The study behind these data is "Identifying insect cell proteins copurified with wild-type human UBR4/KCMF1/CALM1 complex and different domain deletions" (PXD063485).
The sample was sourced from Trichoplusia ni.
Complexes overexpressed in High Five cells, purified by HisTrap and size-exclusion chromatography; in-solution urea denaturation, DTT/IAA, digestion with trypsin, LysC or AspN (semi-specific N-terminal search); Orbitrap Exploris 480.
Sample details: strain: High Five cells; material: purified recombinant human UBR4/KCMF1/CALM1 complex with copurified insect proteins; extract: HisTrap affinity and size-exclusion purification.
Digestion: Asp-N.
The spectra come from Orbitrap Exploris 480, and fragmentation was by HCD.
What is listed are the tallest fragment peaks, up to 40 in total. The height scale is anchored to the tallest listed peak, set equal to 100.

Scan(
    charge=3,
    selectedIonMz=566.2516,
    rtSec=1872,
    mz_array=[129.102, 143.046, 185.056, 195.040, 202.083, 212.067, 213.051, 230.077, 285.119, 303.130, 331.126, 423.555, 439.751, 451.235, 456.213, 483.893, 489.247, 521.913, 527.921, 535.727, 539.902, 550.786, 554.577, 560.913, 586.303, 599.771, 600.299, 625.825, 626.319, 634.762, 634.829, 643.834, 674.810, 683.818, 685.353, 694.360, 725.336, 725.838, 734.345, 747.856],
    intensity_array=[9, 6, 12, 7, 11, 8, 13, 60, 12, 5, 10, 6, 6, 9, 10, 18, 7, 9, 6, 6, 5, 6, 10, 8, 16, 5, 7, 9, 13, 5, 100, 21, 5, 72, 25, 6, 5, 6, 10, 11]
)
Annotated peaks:
- 535.73: y8²⁺
- 599.77: y9²⁺ +K
- 683.82: y11²⁺ +PA
- 456.21: y11³⁺
- 734.35: y12²⁺ +T
- 230.08: b2 +DN
- 331.13: b3 +T
- 550.79: y9-H3PO4²⁺
- 586.30: y10-H3PO4²⁺
- 634.83: y11-H3PO4²⁺
- 674.81: y11-H2O²⁺
- 685.35: y12-H3PO4²⁺
- 725.34: y12-H2O²⁺
- 725.84: y12-NH3²⁺
- 212.07: b2-H2O
- 213.05: b2-NH3
- 202.08: a2
- 303.13: a3
Proposed sequence: DNTPAKAERRS(+79.97)WGE 0.75; else something unlisted 0.25
Precursor neutral mass: 1695.733 Da